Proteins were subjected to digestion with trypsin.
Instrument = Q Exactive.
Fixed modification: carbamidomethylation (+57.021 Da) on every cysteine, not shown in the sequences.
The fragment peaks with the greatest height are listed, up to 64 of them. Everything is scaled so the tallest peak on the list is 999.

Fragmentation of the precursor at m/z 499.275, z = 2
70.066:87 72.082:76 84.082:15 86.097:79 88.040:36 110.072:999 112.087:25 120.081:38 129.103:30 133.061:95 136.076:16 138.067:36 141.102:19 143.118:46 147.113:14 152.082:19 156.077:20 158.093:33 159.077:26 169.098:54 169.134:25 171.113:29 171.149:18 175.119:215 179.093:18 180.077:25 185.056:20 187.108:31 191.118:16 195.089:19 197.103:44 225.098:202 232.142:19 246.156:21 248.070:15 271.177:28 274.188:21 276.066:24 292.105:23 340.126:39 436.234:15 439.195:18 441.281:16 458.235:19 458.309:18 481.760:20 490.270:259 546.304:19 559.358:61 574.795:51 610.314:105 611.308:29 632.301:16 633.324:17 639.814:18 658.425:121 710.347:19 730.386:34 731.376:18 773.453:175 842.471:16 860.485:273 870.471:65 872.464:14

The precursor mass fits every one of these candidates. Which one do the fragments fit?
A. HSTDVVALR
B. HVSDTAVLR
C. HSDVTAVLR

HSDVTAVLR, option C.

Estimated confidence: 99%
Fragment ions: imm(V) (72.082) | imm(L/I) (86.097) | imm(D) (88.040) | imm(H) (110.072) | imm(R-NH3) (112.087) | int AV-CO (143.118) | y1-NH3 (158.093) | int AV (171.113) | y1 (175.119) | a2 (197.103) | b2 (225.098) | y2-NH3 (271.177) | b3 (340.126) | b4 (439.195) | y4-NH3 (441.281) | y4 (458.309) | p-H2O++ (490.270) | y5 (559.358) | y6 (658.425) | b7 (710.347) | y7 (773.453) | y8-H2O (842.471) | y8 (860.485)